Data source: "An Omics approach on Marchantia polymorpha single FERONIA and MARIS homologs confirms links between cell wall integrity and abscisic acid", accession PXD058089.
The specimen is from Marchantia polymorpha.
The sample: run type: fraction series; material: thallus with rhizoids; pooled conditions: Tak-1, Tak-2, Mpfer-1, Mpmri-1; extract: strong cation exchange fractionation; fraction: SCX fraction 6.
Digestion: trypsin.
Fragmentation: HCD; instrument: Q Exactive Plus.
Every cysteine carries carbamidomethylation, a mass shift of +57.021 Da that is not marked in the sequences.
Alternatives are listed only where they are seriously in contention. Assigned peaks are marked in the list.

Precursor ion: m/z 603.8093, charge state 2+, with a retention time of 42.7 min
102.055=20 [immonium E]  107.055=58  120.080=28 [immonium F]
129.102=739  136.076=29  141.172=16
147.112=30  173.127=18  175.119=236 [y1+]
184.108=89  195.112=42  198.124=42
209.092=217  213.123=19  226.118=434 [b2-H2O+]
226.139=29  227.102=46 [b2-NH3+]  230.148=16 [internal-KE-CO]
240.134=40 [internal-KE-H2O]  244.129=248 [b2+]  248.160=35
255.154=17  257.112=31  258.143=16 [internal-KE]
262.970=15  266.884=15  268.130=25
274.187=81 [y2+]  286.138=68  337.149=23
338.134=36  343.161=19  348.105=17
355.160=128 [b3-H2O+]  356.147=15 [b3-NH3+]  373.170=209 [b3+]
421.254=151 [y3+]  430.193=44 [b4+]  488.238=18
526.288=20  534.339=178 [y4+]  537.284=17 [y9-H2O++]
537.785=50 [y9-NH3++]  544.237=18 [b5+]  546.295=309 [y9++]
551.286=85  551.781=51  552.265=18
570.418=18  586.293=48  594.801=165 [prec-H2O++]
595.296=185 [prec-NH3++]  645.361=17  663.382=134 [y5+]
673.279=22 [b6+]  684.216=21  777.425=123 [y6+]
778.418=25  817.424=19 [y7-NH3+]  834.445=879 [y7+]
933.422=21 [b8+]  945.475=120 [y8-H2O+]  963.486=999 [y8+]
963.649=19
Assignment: DKEGNELFVR
P(correct): 0.99
Precursor error: -0.0 ppm
Explained intensity: 72%
Bond coverage: 9 of 9
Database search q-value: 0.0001
Protein: Photosystem II CP47 reaction center protein (psbB, P06412)
Protein positions: 348-357
Residues whose order the peaks leave open: none